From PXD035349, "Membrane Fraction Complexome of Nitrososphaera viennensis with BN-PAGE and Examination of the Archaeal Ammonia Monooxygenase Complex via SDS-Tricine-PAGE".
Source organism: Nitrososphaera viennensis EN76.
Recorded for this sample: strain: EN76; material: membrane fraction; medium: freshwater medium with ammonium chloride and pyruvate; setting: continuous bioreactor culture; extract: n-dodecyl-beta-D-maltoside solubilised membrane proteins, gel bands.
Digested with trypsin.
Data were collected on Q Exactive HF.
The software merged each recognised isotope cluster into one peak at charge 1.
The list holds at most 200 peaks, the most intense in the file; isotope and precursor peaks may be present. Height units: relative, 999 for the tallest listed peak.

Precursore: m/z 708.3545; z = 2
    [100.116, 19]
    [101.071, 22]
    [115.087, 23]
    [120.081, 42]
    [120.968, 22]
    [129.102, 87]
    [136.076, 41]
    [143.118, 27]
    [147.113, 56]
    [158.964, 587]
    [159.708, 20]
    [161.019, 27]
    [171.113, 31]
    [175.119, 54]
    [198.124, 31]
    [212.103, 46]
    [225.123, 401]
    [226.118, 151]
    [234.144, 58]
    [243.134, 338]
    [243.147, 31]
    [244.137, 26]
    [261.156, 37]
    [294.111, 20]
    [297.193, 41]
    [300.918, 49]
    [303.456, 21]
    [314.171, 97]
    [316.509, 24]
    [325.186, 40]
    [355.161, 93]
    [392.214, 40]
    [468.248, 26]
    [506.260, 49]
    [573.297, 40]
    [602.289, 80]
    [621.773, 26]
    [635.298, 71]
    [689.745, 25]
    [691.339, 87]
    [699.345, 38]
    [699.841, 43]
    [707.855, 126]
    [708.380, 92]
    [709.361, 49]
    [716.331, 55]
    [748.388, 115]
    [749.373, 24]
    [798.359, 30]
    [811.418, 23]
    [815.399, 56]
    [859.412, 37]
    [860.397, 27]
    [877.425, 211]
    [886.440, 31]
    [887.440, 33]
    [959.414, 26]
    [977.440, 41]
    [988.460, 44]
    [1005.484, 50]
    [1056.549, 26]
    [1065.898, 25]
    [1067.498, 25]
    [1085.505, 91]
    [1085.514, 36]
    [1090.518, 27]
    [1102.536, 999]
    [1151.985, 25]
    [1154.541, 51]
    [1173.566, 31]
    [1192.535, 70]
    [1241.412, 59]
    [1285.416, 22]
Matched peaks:
y1 +K	147.113
y2 +S	234.144
y4 +SA	392.214
y5 +N	506.260
y6 +E	635.298
y7 +L	748.388
y8 +E	877.425
y9 +Q	1005.484
y10 +P	1102.536
y11 +A	1173.566
b2 +(ac)-SL	243.134
b3 +A	314.171
y1-H2O	129.102
y8-H2O	859.412
y8-NH3	860.397
y9-NH3	988.460
y10-NH3	1085.514
b2-H2O	225.123
precursor-H2O++	699.345
precursor-NH3++	699.841
internal-PQ-CO	198.124
internal-PQ	226.118
internal-PQE	355.161
internal-PQEL	468.248
immonium Q	101.071
b2 iso1	244.137
Ranking:
1. (ac)-SLAPQELENSASK - 0.99
Formula: C59H98N16O24
Matched intensity: 56%
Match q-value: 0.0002
Protein match: AAA-type ATPase domain-containing putative archaeal cell division protein Vps4 (CdvC) (cdvC, A0A060HUR8)
Location: 2-14
Organism: Nitrososphaera viennensis
Order taken from the database: S1-L2, S10-A11